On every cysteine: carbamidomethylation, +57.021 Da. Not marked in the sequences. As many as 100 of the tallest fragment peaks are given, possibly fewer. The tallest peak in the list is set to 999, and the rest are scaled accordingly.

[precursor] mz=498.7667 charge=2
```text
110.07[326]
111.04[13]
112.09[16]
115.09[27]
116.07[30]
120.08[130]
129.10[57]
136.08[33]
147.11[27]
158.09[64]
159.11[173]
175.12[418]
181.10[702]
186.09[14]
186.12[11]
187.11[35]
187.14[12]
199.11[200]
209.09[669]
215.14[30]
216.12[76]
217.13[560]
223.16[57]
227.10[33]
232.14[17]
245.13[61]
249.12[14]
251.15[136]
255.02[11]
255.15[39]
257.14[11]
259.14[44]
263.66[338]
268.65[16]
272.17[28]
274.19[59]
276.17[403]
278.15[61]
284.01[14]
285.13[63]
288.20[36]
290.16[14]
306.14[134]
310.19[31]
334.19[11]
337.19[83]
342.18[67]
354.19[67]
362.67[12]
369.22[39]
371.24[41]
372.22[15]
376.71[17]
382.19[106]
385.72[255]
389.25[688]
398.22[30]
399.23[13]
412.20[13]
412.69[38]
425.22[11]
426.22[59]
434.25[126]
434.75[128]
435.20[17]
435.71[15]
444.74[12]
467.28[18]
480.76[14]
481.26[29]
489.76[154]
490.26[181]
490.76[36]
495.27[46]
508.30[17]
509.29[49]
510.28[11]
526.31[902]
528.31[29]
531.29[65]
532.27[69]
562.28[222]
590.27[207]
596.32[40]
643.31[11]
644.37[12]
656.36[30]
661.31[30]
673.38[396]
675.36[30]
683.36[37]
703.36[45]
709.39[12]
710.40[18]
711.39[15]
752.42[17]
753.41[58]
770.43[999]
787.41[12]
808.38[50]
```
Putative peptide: EPPFHLTR, 99%
PTMs: none | Calculated mass: 995.5189 Da | Cleavages seen: 7 of 7 | Protein match: YEATS domain-containing protein 2 (YEATS2, Q9ULM3) | Position in protein: 272-279
Annotated peaks:
175.12 y1
276.17 y2
389.25 y3
526.31 y4
263.66 y4^2+
673.38 y5
337.19 y5^2+
770.43 y6
385.72 y6^2+
434.25 y7^2+
227.10 b2
158.09 y1-NH3
259.14 y2-NH3
371.24 y3-H2O
372.22 y3-NH3
508.30 y4-H2O
509.29 y4-NH3
255.15 y4-NH3^2+
656.36 y5-NH3
752.42 y6-H2O
753.41 y6-NH3
376.71 y6-H2O^2+
209.09 b2-H2O
306.14 b3-H2O
590.27 b5-H2O
703.36 b6-H2O
199.11 a2
489.76 p-H2O^2+
187.14 internal LT-CO
215.14 internal LT
217.13 internal PF-CO
223.16 internal HL-CO
245.13 internal PF
251.15 internal HL
257.14 internal FH-CO
285.13 internal FH
382.19 internal PFH
398.22 internal FHL
495.27 internal PFHL
596.32 internal PFHLT
110.07 imm H
112.09 imm R-NH3
120.08 imm F
434.75 y7^2+ M+1
490.26 p-H2O^2+ M+1

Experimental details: Sample from Homo sapiens. The peptides come from proteins digested with trypsin. Frag. method: HCD.